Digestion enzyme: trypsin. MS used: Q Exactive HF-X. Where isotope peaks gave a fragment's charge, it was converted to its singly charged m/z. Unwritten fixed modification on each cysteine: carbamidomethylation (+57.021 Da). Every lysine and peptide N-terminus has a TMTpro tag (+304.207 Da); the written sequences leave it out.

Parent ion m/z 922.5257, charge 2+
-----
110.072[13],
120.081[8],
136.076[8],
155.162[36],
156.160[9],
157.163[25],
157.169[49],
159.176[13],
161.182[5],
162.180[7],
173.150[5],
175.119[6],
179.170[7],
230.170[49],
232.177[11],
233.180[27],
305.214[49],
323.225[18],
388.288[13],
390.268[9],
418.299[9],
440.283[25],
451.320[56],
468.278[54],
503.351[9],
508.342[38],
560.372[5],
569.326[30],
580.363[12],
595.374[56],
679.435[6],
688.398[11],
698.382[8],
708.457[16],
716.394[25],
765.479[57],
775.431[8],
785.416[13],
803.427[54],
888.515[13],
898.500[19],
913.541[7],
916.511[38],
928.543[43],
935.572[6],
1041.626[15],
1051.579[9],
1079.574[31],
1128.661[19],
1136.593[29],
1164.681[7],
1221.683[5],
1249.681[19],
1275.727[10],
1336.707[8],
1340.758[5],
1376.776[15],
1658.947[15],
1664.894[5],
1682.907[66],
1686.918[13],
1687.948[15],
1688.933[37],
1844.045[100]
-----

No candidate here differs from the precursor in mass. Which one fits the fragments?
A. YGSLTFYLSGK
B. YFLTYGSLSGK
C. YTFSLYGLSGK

C = YTFSLYGLSGK.

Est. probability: 0.99
Marked peaks:
ion	m/z
precursor	1844.045
y5	765.479
y3	595.374
y1	451.320
b1	468.278
b4	803.427
tag ion	305.214
y6	928.543
y2	508.342
b5	916.511
b6	1079.574
b2	569.326
b7	1136.593
b3	716.394
a1	440.283
b5-H2O	898.500
b8	1249.681
y8	1128.661
y4	708.457
y10	1376.776
y7	1041.626
b4-H2O	785.416
a5	888.515
a3	688.398
y9	1275.727
a6	1051.579
b3-H2O	698.382
b9	1336.707
immonium F	120.081
a4	775.431
immonium Y	136.076
a8	1221.683